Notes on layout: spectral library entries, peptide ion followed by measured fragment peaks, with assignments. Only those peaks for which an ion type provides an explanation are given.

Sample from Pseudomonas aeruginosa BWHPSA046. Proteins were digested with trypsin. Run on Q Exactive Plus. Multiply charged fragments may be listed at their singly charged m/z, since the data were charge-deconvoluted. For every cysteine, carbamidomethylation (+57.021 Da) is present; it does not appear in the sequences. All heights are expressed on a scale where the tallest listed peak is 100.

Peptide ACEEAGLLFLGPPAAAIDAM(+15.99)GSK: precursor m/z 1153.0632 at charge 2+
232.075 7 b2
419.124 11 int(CEE)
490.159 6 b4
509.236 9 y5
624.264 8 y6
731.306 20 b7
737.350 5 y7
808.390 7 y8
844.386 15 b8
879.416 11 y9
991.461 18 b9
1047.516 6 y11
1080.565 29 y12-CH4SO
1126.573 4 y12-H2O
1137.584 48 y13-CH4SO
1144.561 61 y12
1201.587 100 y13
1250.678 12 y14-CH4SO
1314.656 28 y14
1397.743 12 y15-CH4SO
1461.739 38 y15
1574.809 14 y16
Confidence: 99%

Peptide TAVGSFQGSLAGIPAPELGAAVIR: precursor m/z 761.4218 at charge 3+
169.098 7 int(PA)
173.092 4 b2
175.120 4 y1
199.108 4 int(PE-CO)
215.140 2 int(EL-CO)
227.103 8 int(PE)
243.135 2 int(EL)
340.188 2 int(PEL)
395.193 2 int(PAPE)
458.311 2 y4
529.348 2 y5
586.368 15 y6
699.452 14 y7
730.351 3 b8-H2O
817.388 3 b9-H2O
828.494 7 y8
925.549 87 y9
930.464 5 b10-H2O
948.481 2 b10
996.587 9 y10
1019.522 4 b11
1058.529 11 b12-H2O
1076.545 11 b12
1093.637 100 y11
1171.626 2 b13-H2O
1189.620 3 b13
Confidence: 99%

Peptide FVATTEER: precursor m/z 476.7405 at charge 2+
72.081 50 V immonium
74.061 11 T immonium
84.045 6 E-H2O immonium
102.055 7 E immonium
112.087 6 R-NH3 immonium
120.081 74 F immonium
158.092 3 y1-NH3
175.119 30 y1
219.149 76 a2
247.143 19 b2
304.159 3 y2
534.261 15 y4
635.303 16 y5
689.314 6 y6-NH3
706.336 100 y6
805.409 10 y7
Confidence: 99%